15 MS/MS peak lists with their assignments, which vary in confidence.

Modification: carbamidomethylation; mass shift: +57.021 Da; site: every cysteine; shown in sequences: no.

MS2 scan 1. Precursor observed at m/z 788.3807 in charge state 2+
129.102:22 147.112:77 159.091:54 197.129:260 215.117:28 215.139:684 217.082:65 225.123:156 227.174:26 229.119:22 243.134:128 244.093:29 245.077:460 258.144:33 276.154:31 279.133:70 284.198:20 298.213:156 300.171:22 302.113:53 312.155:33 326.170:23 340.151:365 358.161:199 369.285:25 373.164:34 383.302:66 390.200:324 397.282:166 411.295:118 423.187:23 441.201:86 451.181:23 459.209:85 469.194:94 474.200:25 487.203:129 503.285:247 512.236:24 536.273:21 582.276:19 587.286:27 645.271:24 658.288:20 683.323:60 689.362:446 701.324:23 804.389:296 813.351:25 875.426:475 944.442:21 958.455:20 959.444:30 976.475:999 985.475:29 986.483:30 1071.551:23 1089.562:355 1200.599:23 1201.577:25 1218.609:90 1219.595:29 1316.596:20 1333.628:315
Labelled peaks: 147.11 (y(1) +K); 276.15 (y(2) +E); 390.20 (y(3) +N); 503.29 (y(4) +L); 689.36 (y(5) +W); 804.39 (y(6) +D); 875.43 (y(7) +A); 976.48 (y(8) +T); 1089.56 (y(9) +L); 1218.61 (y(10) +E); 1333.63 (y(11) +D); 243.13 (b(2) +EI); 358.16 (b(3) +D); 487.20 (b(4) +E); 129.10 (y(1)-H2O); 258.14 (y(2)-H2O); 958.46 (y(8)-H2O); 959.44 (y(8)-NH3); 1071.55 (y(9)-H2O); 536.27 (y(9)-H2O++); 1200.60 (y(10)-H2O); 1201.58 (y(10)-NH3); 1316.60 (y(11)-NH3); 225.12 (b(2)-H2O); 340.15 (b(3)-H2O); 469.19 (b(4)-H2O); 582.28 (b(5)-H2O); 683.32 (b(6)-H2O); 215.14 (a(2)); 459.21 (a(4)); 217.08 (internal DE-CO); 229.12 (internal ID); 244.09 (internal NE); 245.08 (internal DE); 300.17 (internal WL); 302.11 (internal DW); 474.20 (internal TADW); 159.09 (immonium W)
Leading candidate: EIDELTADWLNEK, probability 0.99
Error: +0.3 ppm
Intensity explained: 82%

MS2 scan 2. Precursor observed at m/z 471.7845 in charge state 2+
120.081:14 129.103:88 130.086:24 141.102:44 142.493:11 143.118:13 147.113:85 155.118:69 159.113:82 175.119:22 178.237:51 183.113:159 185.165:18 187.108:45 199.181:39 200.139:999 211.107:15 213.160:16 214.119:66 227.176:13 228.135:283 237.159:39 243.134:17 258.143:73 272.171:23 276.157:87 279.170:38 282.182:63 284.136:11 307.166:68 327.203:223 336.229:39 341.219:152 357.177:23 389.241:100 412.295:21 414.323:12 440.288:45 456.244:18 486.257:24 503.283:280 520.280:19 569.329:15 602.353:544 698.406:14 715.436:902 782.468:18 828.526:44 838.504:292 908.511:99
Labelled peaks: 147.11 (y(1) +K); 276.16 (y(2) +E); 389.24 (y(3) +L); 503.28 (y(4) +N); 602.35 (y(5) +V); 715.44 (y(6) +L); 828.53 (y(7) +L); 228.14 (b(2) +NL); 341.22 (b(3) +L); 440.29 (b(4) +V); 129.10 (y(1)-H2O); 130.09 (y(1)-NH3); 258.14 (y(2)-H2O); 486.26 (y(4)-NH3); 698.41 (y(6)-NH3); 211.11 (b(2)-NH3); 200.14 (a(2)); 412.30 (a(4)); 185.17 (internal LV-CO); 199.18 (internal LL-CO); 213.16 (internal LV); 214.12 (internal VN); 227.18 (internal LL); 243.13 (internal LE); 327.20 (internal LVN); 357.18 (internal NLE); 456.24 (internal VNLE)
Leading candidate: NLLVNLEK, probability 0.99
Error: -0.1 ppm
Intensity explained: 77%
Taxon: Trichoplusia ni

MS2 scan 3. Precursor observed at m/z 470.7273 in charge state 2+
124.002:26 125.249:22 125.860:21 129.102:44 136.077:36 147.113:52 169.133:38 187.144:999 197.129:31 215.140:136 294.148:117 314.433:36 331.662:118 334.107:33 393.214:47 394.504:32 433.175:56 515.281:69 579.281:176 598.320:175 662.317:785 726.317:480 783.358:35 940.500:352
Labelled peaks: 147.11 (y(1) +K); 294.15 (y(2) +M[+15.9949]); 393.21 (y(3) +V); 579.28 (y(5) +GE); 726.32 (y(6) +M[+15.9949]); 215.14 (b(2) +TL); 129.10 (y(1)-H2O); 515.28 (y(5)-CH4SO); 662.32 (y(6)-CH4SO); 197.13 (b(2)-H2O); 187.14 (a(2)); 334.11 (internal M[+15.9949]GE); 433.18 (internal M[+15.9949]GEV)
Leading candidate: TLM[+15.9949]GEVM[+15.9949]K, probability 0.99
Error: -0.5 ppm
Intensity explained: 77%

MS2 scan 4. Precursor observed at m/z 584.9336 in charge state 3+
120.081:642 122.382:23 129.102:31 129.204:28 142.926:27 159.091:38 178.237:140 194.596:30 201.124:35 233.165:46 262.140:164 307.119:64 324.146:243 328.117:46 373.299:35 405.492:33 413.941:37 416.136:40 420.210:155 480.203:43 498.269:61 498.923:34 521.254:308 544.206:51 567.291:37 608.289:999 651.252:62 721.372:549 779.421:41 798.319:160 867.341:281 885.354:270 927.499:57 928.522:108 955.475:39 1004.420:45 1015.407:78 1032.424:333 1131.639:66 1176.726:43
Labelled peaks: 262.14 (y(2) +DK); 420.21 (y(4) +SA); 521.25 (y(5) +T); 608.29 (y(6) +S); 721.37 (y(7) +L); 955.48 (y(9) +SF); 324.15 (b(2) +WH); 651.25 (b(5) +PDD); 798.32 (b(6) +F); 885.35 (b(7) +S); 1032.42 (b(8) +F); 129.10 (y(1)-H2O); 867.34 (b(7)-H2O); 201.12 (internal LS); 328.12 (internal PDD); 120.08 (immonium F); 159.09 (immonium W)
Leading candidate: WHPDDFSFLSTSADK, probability 0.99
Error: -0.1 ppm
Intensity explained: 79%

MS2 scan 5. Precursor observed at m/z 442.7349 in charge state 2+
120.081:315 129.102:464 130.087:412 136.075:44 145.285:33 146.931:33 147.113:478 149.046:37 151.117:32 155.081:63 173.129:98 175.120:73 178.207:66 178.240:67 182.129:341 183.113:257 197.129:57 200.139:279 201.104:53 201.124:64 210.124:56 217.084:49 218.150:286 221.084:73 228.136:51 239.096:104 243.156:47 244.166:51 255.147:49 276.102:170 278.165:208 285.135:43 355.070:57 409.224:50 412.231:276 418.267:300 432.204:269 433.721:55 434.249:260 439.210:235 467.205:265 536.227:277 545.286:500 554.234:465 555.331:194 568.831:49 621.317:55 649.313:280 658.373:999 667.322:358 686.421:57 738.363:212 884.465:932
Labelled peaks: 147.11 (y(1) +K); 218.15 (y(2) +A); 418.27 (y(4) +SL); 555.33 (y(5) +H); 278.17 (y(5)++); 467.21 (b(4)); 554.23 (b(5) +S); 667.32 (b(6) +L); 738.36 (b(7) +A); 129.10 (y(1)-H2O); 130.09 (y(1)-NH3); 200.14 (y(2)-H2O); 201.12 (y(2)-NH3); 536.23 (b(5)-H2O); 649.31 (b(6)-H2O); 155.08 (a(2)); 439.21 (a(4)); 884.47 (precursor); 409.22 (internal HSLA); 120.08 (immonium F)
Leading candidate: [-17.0265]-QAFHSLAK, probability 0.98
Error: +0.1 ppm
Intensity explained: 58%

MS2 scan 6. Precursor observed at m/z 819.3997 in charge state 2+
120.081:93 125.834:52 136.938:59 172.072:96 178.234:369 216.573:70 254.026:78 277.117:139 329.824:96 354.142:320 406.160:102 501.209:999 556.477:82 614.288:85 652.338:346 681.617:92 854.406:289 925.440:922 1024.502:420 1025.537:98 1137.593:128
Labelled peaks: 652.34 (y(6)); 854.41 (y(8) +SD); 925.44 (y(9) +A); 1024.50 (y(10) +V); 1137.59 (y(11) +L); 354.14 (b(4)); 501.21 (b(5) +F); 614.29 (b(6) +L); 172.07 (internal GN); 120.08 (immonium F)
Leading candidate: [-17.0265]-QAGNFLVASDGASVYR, probability 0.90
Error: +0.2 ppm
Intensity explained: 75%
Taxon: Trichoplusia ni

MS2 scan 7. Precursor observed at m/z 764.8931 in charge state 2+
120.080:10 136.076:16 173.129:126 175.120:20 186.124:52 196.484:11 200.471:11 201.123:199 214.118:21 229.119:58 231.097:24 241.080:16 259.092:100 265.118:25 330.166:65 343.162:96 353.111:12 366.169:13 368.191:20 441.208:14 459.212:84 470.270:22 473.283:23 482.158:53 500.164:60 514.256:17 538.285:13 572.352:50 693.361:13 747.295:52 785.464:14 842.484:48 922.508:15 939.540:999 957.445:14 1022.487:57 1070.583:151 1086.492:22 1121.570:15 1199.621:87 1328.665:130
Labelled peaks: 175.12 (y(1) +R); 473.28 (y(4) +ANI); 572.35 (y(5) +V); 785.46 (y(7) +NV); 842.48 (y(8) +G); 939.54 (y(9) +P); 470.27 (y(9)++); 1070.58 (y(10) +M); 1199.62 (y(11) +E); 1328.67 (y(12) +E); 201.12 (b(2) +TV); 330.17 (b(3) +E); 459.21 (b(4) +E); 957.45 (b(9)); 922.51 (y(9)-NH3); 173.13 (a(2)); 186.12 (internal NV-CO); 214.12 (internal NV); 229.12 (internal VE); 231.10 (internal EE-CO); 241.08 (internal EE-H2O); 259.09 (internal EE); 368.19 (internal PGNV)
Leading candidate: TVEEMPGNVVANIR, probability 0.99
Error: +0.1 ppm
Intensity explained: 82%
Taxon: Trichoplusia ni

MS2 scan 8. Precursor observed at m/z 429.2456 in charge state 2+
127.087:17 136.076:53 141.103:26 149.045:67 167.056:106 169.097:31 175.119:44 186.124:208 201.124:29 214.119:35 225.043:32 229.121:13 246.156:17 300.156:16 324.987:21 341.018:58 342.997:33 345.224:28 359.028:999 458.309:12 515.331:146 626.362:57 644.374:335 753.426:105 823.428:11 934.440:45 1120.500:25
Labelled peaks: 175.12 (y(1) +R); 246.16 (y(2) +A); 345.22 (y(3) +V); 458.31 (y(4) +L); 515.33 (y(5) +G); 644.37 (y(6) +E); 214.12 (b(2) +NV); 626.36 (y(6)-H2O); 186.12 (a(2)); 300.16 (internal EGL)
Leading candidate: NVEGLVAR, probability 0.99
Error: -0.0 ppm
Intensity explained: 35%

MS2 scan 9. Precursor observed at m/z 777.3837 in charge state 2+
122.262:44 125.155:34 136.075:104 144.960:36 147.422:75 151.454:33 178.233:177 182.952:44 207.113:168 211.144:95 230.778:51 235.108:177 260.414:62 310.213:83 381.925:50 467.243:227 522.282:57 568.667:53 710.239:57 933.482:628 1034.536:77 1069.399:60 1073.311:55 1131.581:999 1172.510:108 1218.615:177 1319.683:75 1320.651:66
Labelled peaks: 933.48 (y(8)); 467.24 (y(8)++); 1034.54 (y(9) +T); 1131.58 (y(10) +P); 1218.62 (y(11) +S); 1319.68 (y(12) +T); 235.11 (b(2) +YA); 207.11 (a(2)); 136.08 (immonium Y)
Leading candidate: YATSPTPSLSNYPR, probability 0.90
Error: +0.4 ppm
Intensity explained: 68%
Taxon: Trichoplusia ni

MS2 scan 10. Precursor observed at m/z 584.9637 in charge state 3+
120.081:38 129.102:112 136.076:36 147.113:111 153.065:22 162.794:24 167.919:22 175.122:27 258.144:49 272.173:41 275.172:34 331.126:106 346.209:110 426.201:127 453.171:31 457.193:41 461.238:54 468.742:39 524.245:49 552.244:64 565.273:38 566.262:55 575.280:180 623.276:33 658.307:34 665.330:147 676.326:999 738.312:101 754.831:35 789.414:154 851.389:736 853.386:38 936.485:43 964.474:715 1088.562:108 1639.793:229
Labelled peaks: 147.11 (y(1) +K); 275.17 (y(2) +Q); 346.21 (y(3) +A); 461.24 (y(4) +D); 575.28 (y(5) +N); 676.33 (y(6) +T); 789.41 (y(7) +I); 1088.56 (y(10) +ADL); 1639.79 (y(15)); 566.26 (b(5)); 665.33 (b(6) +V); 851.39 (b(8) +AD); 426.20 (b(8)++); 964.47 (b(9) +L); 129.10 (y(1)-H2O); 258.14 (y(2)-NH3); 658.31 (y(6)-H2O); 936.49 (a(9)); 331.13 (internal TND); 453.17 (internal GEEH)
Leading candidate: IGEEHVADLITNDAQK, probability 0.99
Error: +0.2 ppm
Intensity explained: 86%
Taxon: Trichoplusia ni

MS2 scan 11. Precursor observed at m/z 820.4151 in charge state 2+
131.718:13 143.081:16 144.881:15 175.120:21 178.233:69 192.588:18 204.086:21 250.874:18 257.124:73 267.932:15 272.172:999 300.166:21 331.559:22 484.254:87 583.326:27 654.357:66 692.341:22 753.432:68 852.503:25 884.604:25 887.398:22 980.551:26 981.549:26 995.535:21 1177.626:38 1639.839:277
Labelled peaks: 175.12 (y(1) +R); 272.17 (y(2) +P); 484.25 (y(4) +PD); 583.33 (y(5) +V); 654.36 (y(6) +A); 753.43 (y(7) +V); 852.50 (y(8) +V); 980.55 (y(9) +Q); 143.08 (b(2) +AA); 257.12 (b(3) +N); 887.40 (b(9)); 981.55 (y(9) isotope)
Leading candidate: AANAANM[+15.9949]QVVAVPDPR, probability 0.99
Error: +0.5 ppm
Intensity explained: 71%

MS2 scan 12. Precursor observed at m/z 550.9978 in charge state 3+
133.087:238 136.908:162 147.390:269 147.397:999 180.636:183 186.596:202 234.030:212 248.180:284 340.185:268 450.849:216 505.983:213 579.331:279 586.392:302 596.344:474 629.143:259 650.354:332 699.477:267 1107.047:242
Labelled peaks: 586.39 (y(5)); 699.48 (y(6) +L); 596.34 (b(5))
Leading candidate: KQPEIIENLINVLK, probability 0.60

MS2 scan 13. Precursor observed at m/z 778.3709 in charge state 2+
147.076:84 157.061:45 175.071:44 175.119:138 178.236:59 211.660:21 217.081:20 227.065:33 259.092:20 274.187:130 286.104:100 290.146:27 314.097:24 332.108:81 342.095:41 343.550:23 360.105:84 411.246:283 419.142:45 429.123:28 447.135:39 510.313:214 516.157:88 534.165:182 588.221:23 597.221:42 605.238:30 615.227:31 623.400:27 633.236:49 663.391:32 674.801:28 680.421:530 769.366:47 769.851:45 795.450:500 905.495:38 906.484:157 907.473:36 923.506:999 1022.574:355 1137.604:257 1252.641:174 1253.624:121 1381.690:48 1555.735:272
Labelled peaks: 175.12 (y(1) +R); 274.19 (y(2) +V); 411.25 (y(3) +H); 510.31 (y(4) +V); 623.40 (y(5) +L); 680.42 (y(6) +G); 795.45 (y(7) +D); 923.51 (y(8) +Q); 1022.57 (y(9) +V); 1137.60 (y(10) +D); 175.07 (b(2) +SS); 419.14 (b(4) +ED); 534.17 (b(5) +D); 633.24 (b(6) +V); 663.39 (y(6)-NH3); 905.50 (y(8)-H2O); 906.48 (y(8)-NH3); 157.06 (b(2)-H2O); 286.10 (b(3)-H2O); 516.16 (b(5)-H2O); 615.23 (b(6)-H2O); 147.08 (a(2)); 605.24 (a(6)); 769.37 (precursor-H2O++); 1555.74 (precursor); 217.08 (internal SE); 314.10 (internal SED-H2O); 332.11 (internal SED); 342.10 (internal EDD-H2O); 360.11 (internal EDD); 447.14 (internal SEDD)
Leading candidate: SSEDDVQDGLVHVR, probability 0.99
Error: -0.1 ppm
Intensity explained: 87%
Taxon: Spodoptera frugiperda

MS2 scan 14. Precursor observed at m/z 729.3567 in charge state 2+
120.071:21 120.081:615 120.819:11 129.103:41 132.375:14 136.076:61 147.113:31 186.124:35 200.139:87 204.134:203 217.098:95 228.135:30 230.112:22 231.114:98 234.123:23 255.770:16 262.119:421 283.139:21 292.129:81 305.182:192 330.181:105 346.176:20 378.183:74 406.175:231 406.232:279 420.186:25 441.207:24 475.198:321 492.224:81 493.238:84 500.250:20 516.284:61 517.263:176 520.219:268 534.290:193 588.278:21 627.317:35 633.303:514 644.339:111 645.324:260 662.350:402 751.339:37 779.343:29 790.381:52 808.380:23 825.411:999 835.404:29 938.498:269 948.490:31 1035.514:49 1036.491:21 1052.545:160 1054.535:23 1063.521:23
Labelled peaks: 147.11 (y(1) +K); 204.13 (y(2) +G); 305.18 (y(3) +T); 406.23 (y(4) +T); 534.29 (y(5) +Q); 662.35 (y(6) +Q); 825.41 (y(7) +Y); 938.50 (y(8) +L); 1052.55 (y(9) +N); 406.18 (b(3) +[-17.0265]-QFF); 520.22 (b(4) +N); 633.30 (b(5) +L); 129.10 (y(1)-H2O); 186.12 (y(2)-H2O); 516.28 (y(5)-H2O); 517.26 (y(5)-NH3); 644.34 (y(6)-H2O); 645.32 (y(6)-NH3); 808.38 (y(7)-NH3); 1035.51 (y(9)-NH3); 779.34 (b(6)-NH3); 231.11 (a(2)); 378.18 (a(3)); 492.22 (a(4)); 200.14 (internal NL-CO); 228.14 (internal NL); 230.11 (internal QT); 234.12 (internal FN-CO); 262.12 (internal FN); 292.13 (internal YQ); 420.19 (internal YQQ); 120.08 (immonium F); 136.08 (immonium Y)
Leading candidate: [-17.0265]-QFFNLYQQTTGK, probability 0.99
Error: +0.1 ppm
Intensity explained: 86%
Taxon: Spodoptera frugiperda

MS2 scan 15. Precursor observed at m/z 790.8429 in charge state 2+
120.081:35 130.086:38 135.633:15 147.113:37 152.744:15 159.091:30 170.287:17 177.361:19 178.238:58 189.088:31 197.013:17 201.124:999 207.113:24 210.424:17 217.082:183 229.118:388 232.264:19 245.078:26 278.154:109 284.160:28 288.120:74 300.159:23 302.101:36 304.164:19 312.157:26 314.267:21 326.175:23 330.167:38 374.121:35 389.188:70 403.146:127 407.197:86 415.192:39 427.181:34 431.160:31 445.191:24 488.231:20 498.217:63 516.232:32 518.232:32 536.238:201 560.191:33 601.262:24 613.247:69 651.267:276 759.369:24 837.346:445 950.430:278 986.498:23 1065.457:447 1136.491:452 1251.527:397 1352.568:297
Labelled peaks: 147.11 (y(1) +K); 278.15 (y(2) +M); 407.20 (y(3) +E); 536.24 (y(4) +E); 651.27 (y(5) +D); 837.35 (y(6) +W); 950.43 (y(7) +L); 1065.46 (y(8) +D); 1136.49 (y(9) +A); 1251.53 (y(10) +D); 1352.57 (y(11) +T); 229.12 (b(2) +DL); 330.17 (b(3) +T); 445.19 (b(4) +D); 516.23 (b(5) +A); 130.09 (y(1)-NH3); 389.19 (y(3)-H2O); 518.23 (y(4)-H2O); 312.16 (b(3)-H2O); 427.18 (b(4)-H2O); 498.22 (b(5)-H2O); 613.25 (b(6)-H2O); 201.12 (a(2)); 189.09 (internal TD-CO); 217.08 (internal TD); 245.08 (internal DE); 288.12 (internal TDA); 302.10 (internal DAD); 374.12 (internal DEE); 403.15 (internal TDAD); 431.16 (internal WDE); 159.09 (immonium W)
Leading candidate: DLTDADLWDEEMK, probability 0.99
Error: +0.0 ppm
Intensity explained: 91%
Taxon: Trichoplusia ni

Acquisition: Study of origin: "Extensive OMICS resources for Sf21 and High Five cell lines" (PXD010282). Species in the dataset: Spodoptera frugiperda and Trichoplusia ni. The sample was digested using trypsin. Where isotope peaks gave a fragment's charge, it was converted to its singly charged m/z.